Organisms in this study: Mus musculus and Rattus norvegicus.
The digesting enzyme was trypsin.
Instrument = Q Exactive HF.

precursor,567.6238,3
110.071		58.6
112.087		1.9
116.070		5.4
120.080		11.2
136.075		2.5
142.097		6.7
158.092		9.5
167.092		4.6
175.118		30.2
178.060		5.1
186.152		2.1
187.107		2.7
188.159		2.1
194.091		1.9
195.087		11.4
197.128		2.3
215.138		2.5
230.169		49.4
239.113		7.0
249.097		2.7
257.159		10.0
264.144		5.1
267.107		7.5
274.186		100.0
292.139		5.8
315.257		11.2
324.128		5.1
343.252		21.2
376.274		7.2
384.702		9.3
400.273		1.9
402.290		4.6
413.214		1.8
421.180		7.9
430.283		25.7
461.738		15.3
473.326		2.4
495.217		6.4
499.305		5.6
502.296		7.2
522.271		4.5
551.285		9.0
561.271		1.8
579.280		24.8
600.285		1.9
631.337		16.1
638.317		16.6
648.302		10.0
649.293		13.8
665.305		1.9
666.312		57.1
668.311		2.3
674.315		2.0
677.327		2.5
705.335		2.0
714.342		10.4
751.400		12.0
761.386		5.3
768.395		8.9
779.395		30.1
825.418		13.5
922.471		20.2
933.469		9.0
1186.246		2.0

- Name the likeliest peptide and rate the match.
  (tmt)-LSC(mmts)SLPGHELDVR
Est. probability: 0.99

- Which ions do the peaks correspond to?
  110.07 is Imm-H | 112.09 is Imm-R-NH3 | 158.09 is y1-NH3 | 167.09 is internal GH-CO | 175.12 is y1 | 195.09 is internal GH | 230.17 is tag ion | 239.11 is internal HE-CO | 249.10 is internal HE-H2O | 257.16 is y2-NH3 | 267.11 is internal HE | 274.19 is y2 | 292.14 is internal PGH | 315.26 is a1 | 324.13 is internal GHE | 343.25 is b1 | 384.70 is y6++ | 402.29 is a2 | 413.21 is y7++ | 421.18 is internal PGHE | 430.28 is b2 | 461.74 is y8++ | 495.22 is internal HELD | 502.30 is y4 | 551.29 is a3 | 561.27 is b3-H2O | 579.28 is b3 | 600.29 is b9++ | 631.34 is y5 | 638.32 is a4 | 648.30 is b4-H2O | 649.29 is internal PGHELD | 666.31 is b4 | 705.34 is b11-H2O++ | 714.34 is b11++ | 751.40 is a5 | 761.39 is b5-H2O | 768.40 is y6 | 779.40 is b5 | 825.42 is y7 | 922.47 is y8 | 933.47 is b7

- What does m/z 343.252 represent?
  The ion at m/z 343.252 is b1, corresponding to the first residue (L), charge 1+.

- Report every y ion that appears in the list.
  y1, y2, y4, y5, y6, y7 and y8.

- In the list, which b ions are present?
  b1, b2, b3, b4, b5, b7, b9 and b11.

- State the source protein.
  Phospholipase A-2-activating protein (Plaa, P27612, Mus musculus), residues 10 to 22 (other genes whose proteins hold it: 1).